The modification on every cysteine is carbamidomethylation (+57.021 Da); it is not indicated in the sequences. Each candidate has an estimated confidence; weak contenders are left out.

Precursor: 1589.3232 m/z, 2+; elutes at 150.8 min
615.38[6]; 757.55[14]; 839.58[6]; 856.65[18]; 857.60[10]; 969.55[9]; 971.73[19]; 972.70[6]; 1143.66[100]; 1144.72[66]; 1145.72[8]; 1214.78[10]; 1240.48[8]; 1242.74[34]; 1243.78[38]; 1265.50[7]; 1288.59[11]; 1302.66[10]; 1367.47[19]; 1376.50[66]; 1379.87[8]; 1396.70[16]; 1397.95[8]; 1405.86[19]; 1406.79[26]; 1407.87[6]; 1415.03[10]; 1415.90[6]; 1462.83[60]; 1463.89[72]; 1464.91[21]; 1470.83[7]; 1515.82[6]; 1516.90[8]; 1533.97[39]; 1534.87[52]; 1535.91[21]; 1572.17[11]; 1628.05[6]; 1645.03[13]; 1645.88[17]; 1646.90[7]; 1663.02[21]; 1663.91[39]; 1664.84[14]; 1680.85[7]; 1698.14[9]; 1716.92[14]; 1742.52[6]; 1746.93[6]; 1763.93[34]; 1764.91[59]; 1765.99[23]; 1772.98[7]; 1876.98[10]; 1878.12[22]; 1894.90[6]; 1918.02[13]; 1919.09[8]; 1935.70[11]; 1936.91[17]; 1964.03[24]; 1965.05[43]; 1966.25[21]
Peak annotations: 1143.66 (y10); 1144.72 (y10 13C); 1462.83 (y13); 1533.97 (y14); 1763.93 (y16); 1242.74 (y11); 1964.03 (y18); 1663.02 (y15); 971.73 (y8); 1405.86 (y12); 856.65 (y7 or b8); 1645.88 (y15-17); 1396.70 (b14-18); 757.55 (y6); 1918.02 (b19-18); 1645.03 (b16); 1415.03 (b14); 1876.98 (y17); 1214.78 (b12); 1698.14 (b17-18); 1516.90 (y14-17); 1397.95 (b14-17); 1646.90 (y15-17 13C); 1772.98 (b18); 972.70 (y8 13C); 1628.05 (b16-17); 1415.90 (b14 13C); 1746.93 (y16-17)
Match: TLNVPFAIADATSLTEAGYVGDDVENILLR
Confidence: 90%
Runners-up: none
Elemental formula: C141H225N35O48
Theoretical neutral mass: 3176.6241 Da
Precursor mass error: +2.4 ppm
Precursor neutral mass: 3176.632 Da
Residues whose order the peaks leave open: T1-T12, G21-D22, D23-V24, E25-R30

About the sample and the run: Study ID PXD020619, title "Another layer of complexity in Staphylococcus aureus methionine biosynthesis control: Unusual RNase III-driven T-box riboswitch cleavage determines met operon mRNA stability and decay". Species sampled: Staphylococcus aureus subsp. aureus str. Newman. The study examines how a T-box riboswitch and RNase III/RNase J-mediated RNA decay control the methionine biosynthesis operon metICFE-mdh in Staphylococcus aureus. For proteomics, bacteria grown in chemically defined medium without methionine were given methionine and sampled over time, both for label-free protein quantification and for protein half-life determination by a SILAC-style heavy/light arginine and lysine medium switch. Experimental condition: strain: Newman; material: cells; medium: chemically defined medium without methionine; treatment: methionine addition after methionine deprivation; dose: 10 mM methionine; time: 240 min after methionine addition; method: Orbitrap Elite, label-free. Digest: trypsin. Fragmented using CID. The fragment scans are low resolution (about ±0.5 m/z).